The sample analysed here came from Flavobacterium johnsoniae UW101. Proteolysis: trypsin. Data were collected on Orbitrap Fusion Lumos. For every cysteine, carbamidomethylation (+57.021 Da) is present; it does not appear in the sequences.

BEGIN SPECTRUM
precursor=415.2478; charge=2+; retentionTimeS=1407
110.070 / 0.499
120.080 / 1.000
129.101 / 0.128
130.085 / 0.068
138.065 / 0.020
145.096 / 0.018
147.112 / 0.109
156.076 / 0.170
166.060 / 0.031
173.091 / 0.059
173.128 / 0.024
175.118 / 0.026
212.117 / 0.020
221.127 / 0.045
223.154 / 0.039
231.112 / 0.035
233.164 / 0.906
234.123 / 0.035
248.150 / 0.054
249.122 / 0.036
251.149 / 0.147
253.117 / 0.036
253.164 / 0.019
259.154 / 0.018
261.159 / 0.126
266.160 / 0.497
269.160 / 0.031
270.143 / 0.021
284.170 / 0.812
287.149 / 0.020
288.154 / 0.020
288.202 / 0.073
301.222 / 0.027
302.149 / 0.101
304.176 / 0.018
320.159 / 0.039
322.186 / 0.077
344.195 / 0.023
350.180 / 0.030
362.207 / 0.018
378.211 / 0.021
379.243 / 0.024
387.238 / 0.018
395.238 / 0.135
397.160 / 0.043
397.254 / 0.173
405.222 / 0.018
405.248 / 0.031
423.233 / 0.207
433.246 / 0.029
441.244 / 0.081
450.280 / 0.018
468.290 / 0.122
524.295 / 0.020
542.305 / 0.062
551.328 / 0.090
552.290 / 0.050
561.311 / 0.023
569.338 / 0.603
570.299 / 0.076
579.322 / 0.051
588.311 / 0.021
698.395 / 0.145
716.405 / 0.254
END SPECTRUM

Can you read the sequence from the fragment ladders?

The uncharged mass of the precursor at m/z 415.2478 (2+) is 828.481 Da.

y fragments, read from the C-terminus, starting with one water and one proton (19.018):
y1 147.112: +128.094 = K
y2 284.170: +137.058 = H
y3 397.254: +113.084 = L/I
y4 468.290: +71.036 = A
y5 569.338: +101.048 = T
y6 716.405: +147.067 = F
Remaining mass between the last y ion and MH+: 113.08 = L/I

Beginning at a proton (1.007), read the b ions from the N-terminus:
b2 261.159: +260.152 = tentatively F + L/I, order unknown
b3 362.207: +101.048 = T
b4 433.246: +71.039 = A
Beyond the last b ion, up to the whole peptide (MH+, less water): 378.23 = residues not identified by this step

Peptide: LFTAIHK | calculated mass: 828.486 Da. The masses do not tell L from I, so that choice is not read from the ladders.

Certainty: confident
Ion assignments: 110.070 = Imm-H | 120.080 = Imm-F | 129.101 = y_1-H2O | 130.085 = y_1-NH3 | 145.096 = internal TA-CO | 147.112 = y_1 | 173.091 = internal TA | 221.127 = internal FT-CO | 223.154 = internal IH-CO | 231.112 = internal FT-H2O | 233.164 = a_2 | 249.122 = internal FT | 251.149 = internal IH | 261.159 = b_2 | 266.160 = y_2-H2O | 284.170 = y_2 | 302.149 = internal FTA-H2O | 320.159 = internal FTA | 322.186 = internal AIH | 344.195 = b_3-H2O | 362.207 = b_3 | 379.243 = y_3-H2O | 397.254 = y_3 | 405.248 = a_4 | 423.233 = internal TAIH | 433.246 = b_4 | 450.280 = y_4-H2O | 468.290 = y_4 | 551.328 = y_5-H2O | 569.338 = y_5 | 698.395 = y_6-H2O | 716.405 = y_6